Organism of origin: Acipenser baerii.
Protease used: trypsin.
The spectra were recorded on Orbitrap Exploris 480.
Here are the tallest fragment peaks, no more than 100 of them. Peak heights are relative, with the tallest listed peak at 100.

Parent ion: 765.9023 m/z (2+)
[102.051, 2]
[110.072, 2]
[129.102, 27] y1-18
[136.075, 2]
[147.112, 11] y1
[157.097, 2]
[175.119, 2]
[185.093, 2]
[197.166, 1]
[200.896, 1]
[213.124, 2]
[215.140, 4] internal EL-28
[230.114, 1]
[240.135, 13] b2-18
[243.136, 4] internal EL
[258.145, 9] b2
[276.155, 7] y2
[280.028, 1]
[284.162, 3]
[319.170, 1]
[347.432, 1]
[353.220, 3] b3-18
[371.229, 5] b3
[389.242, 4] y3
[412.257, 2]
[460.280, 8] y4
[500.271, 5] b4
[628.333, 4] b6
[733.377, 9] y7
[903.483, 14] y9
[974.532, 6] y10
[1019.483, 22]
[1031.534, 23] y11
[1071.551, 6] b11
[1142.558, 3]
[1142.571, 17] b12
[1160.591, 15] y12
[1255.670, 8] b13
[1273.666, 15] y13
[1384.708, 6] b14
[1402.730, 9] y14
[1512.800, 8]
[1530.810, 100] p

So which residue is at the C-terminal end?
It is lysine (K).

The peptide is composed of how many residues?
Its length is 15 residues.

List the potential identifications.
KELEGAGLSGEALEK (confidence 99%)